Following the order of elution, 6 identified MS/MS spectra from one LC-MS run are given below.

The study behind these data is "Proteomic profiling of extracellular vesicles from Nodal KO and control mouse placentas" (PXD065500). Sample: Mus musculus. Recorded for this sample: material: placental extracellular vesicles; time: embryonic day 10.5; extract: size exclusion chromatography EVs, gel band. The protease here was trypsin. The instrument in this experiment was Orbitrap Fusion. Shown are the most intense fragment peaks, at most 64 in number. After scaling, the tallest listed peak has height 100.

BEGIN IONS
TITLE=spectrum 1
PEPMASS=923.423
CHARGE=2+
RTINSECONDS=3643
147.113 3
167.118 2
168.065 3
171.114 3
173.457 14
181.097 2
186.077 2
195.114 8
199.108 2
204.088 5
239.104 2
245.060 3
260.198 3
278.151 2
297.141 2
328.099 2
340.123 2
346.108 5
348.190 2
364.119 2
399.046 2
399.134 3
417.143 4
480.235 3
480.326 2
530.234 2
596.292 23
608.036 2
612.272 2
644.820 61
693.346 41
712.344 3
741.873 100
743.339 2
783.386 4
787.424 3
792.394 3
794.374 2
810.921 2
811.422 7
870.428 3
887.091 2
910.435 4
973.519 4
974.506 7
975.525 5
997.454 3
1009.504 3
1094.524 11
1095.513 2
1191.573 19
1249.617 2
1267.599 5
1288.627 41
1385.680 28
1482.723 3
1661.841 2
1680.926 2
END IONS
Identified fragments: y13^2+ = 741.873, y11^2+ = 644.820, y12^2+ = 693.346, y11 = 1288.627, y12 = 1385.680, y10^2+ = 596.292, y10 = 1191.573, y9 = 1094.524, int. PP = 195.114, b3-H2O = 346.108, y7 = 910.435, y14-H2O^2+ = 783.386, y14^2+ = 792.394, y2 = 260.198, y13 = 1482.723, b2-H2O = 245.060, y1 = 147.113, y5 = 712.344, int. TP-CO = 171.114, int. TP-H2O = 181.097, int. PP-CO = 167.118, y9 isotope = 1095.513, int. TP = 199.108, b3 = 364.119
Proposed peptides:
* C[+58.0055]TTPPPPPSPTYQC[+58.0055]LK (90%)
Protein match: Plasminogen (Plg, P20918) | Taxon: Mus musculus

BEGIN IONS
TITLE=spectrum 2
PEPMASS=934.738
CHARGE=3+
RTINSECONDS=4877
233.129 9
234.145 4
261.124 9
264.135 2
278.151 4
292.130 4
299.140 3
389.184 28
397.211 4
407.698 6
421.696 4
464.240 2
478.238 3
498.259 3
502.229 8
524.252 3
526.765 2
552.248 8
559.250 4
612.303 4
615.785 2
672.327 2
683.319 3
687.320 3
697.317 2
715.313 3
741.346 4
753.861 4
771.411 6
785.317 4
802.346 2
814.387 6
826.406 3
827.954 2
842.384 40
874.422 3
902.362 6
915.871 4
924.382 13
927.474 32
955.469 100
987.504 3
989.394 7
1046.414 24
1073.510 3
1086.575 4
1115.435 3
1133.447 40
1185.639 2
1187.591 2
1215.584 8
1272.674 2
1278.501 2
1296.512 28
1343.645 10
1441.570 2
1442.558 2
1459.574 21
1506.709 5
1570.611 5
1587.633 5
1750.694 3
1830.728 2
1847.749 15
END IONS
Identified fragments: b8 = 955.469, y10 = 1133.447, b7 = 842.384, a8 = 927.474, int. PYQ = 389.184, y11 = 1296.512, y9 = 1046.414, y12 = 1459.574, y15 = 1847.749, y15^2+ = 924.382, b11 = 1343.645, int. PY-CO = 233.129, int. PY = 261.124, b4 = 502.229, b10 = 1215.584, int. PYQY = 552.248, y8 = 989.394, y7 = 902.362, a7 = 814.387, y13 = 1587.633, b12 = 1506.709, y13-NH3 = 1570.611, b7^2+ = 421.696, b12^2+ = 753.861, y2 = 234.145, y3 = 397.211, y15-NH3^2+ = 915.871, y13-H2O^2+ = 785.317, b5 = 559.250, y5 = 612.303, int. YQ = 292.130, y6 = 741.346, int. PYQYY = 715.313, y4 = 498.259, y10-H2O = 1115.435, b8^2+ = 478.238, y14 = 1750.694, a10 = 1187.591, y11-H2O = 1278.501, b9^2+ = 526.765, int. PYQYYS = 802.346, b11^2+ = 672.327, y12-NH3 = 1442.558, y15-NH3 = 1830.728, y12-H2O = 1441.570, int. YQ-CO = 264.135
Proposed peptides:
* TREDGPWIPYQYYSGSC[+58.0055]ENTYSK (90%)
Protein match: Laminin subunit gamma-1 (Lamc1, P02468) | Taxon: Mus musculus
Probable second peptide in the scan: VDLPATSVVITFHNEAR, 2+, precursor 935.00. Ions: y7 = 874.422, y8 = 987.504, y9 = 1086.575, y10 = 1185.639, y11 = 1272.674

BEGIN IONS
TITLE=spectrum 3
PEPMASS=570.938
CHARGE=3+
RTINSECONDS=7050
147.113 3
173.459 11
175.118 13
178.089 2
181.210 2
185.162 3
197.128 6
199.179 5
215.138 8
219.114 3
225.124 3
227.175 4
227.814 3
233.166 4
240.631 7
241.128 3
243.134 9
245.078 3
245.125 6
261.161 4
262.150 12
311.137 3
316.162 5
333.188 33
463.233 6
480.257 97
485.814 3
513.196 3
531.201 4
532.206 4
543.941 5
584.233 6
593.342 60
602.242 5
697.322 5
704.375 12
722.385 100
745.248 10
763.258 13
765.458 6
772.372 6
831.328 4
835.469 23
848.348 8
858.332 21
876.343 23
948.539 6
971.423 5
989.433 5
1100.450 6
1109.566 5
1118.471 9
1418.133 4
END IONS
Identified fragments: y6 = 722.385, y4 = 480.257, y5 = 593.342, y3 = 333.188, y7 = 835.469, b9 = 876.343, b9-H2O = 858.332, b8 = 763.258, y1 = 175.118, y6-H2O = 704.375, y2 = 262.150, b8-H2O = 745.248, b11 = 1118.471, int. IE = 243.134, a9 = 848.348, int. IE-CO = 215.138, y4^2+ = 240.631, b11-H2O = 1100.450, y4-NH3 = 463.233, y2-NH3 = 245.125, b7-H2O = 584.233, b10 = 989.433, b10-H2O = 971.423, int. LI-CO = 199.179, b7 = 602.242, y3-NH3 = 316.162, y9 = 1109.566, int. IF-CO = 233.166, int. LI = 227.175, int. IF = 261.161, b6 = 531.201, b6-H2O = 513.196, int. FA = 219.114, int. DE = 245.078, int. IE-H2O = 225.124
Proposed peptides:
* GAGTDEAC[+58.0055]LIEIFASR (90%)
Protein match: Annexin A11 (Anxa11, P97384) | Taxon: Mus musculus

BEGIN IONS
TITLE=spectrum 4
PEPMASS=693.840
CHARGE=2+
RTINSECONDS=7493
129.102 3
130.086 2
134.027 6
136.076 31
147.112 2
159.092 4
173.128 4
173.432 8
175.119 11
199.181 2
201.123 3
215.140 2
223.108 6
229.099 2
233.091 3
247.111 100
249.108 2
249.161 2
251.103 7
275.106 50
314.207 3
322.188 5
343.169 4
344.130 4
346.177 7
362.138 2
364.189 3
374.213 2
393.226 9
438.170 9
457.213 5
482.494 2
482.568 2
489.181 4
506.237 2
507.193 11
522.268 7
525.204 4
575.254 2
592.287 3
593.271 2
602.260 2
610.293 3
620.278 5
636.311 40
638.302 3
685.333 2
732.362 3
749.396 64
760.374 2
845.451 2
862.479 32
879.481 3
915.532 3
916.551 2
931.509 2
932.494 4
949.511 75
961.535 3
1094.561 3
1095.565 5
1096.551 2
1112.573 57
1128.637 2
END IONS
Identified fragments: a2 = 247.111, y8 = 949.511, y6 = 749.396, y9 = 1112.573, b2 = 275.106, y5 = 636.311, y7 = 862.479, Y immonium = 136.076, b4-H2O = 507.193, y1 = 175.119, y3 = 393.226, b3 = 438.170, int. YS = 251.103, int. LYS-H2O = 346.177, y4 = 522.268, a1 = 134.027, int. YS-CO = 223.108, y2 = 322.188, b5-H2O = 620.278, int. SL-CO = 173.128, b4 = 525.204, y8-NH3 = 932.494, int. SL = 201.123, y9-H2O = 1094.561, int. SLI = 314.207, int. LYS = 364.189, int. YS-H2O = 233.091, y6-NH3 = 732.362, y8-H2O = 931.509, y7-NH3 = 845.451, p-NH3^2+ = 685.333
Proposed peptides:
* C[+58.0055]LYSLINEAFR (90%)
Protein match: Peroxisomal bifunctional enzyme (Ehhadh, Q9DBM2) | Taxon: Mus musculus

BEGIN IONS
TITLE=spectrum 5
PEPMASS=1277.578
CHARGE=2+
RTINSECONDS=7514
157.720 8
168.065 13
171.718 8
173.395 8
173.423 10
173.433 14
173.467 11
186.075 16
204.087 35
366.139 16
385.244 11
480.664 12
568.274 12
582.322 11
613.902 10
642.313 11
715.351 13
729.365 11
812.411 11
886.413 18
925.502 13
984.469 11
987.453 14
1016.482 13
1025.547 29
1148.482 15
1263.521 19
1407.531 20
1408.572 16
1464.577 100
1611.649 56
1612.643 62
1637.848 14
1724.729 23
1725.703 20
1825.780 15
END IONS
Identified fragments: y13 = 1464.577, y14 isotope = 1612.643, y14 = 1611.649, y15 = 1724.729, y12 = 1407.531, y10 = 1263.521, y7 = 886.413, y9 = 1148.482, y16 = 1825.780, y8 = 987.453, b9-H2O = 925.502, y5 = 715.351, y4 = 568.274, b7 = 729.365, b8-H2O = 812.411, b6-H2O = 582.322, b4 = 385.244
Proposed peptides:
* AVLTSQETLFGGSDC[+58.0055]TGNFC[+58.0055]LFK (90%)
Protein match: Serotransferrin (Tf, Q921I1) | Taxon: Mus musculus

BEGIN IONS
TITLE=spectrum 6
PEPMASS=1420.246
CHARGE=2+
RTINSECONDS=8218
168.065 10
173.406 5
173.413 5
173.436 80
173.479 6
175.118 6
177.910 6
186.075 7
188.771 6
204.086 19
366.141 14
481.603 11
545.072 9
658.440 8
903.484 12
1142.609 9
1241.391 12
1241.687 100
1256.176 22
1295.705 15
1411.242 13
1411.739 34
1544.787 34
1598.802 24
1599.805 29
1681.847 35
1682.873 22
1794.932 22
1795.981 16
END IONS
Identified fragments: y11 = 1241.687, y15 = 1681.847, p-NH3^2+ = 1411.739, y14 = 1544.787, b14 isotope = 1599.805, b14 = 1598.802, y16 = 1794.932, y15 isotope = 1682.873, b11 = 1295.705, p-H2O^2+ = 1411.242, y8 = 903.484, y1 = 175.118
Proposed peptides:
* LTDNIFLEVLHSTDPQLSEAQSILR (90%)
Chemical formula: C125H203N33O42 | Protein match: Deoxynucleoside triphosphate triphosphohydrolase SAMHD1 (Samhd1, Q60710) | Taxon: Mus musculus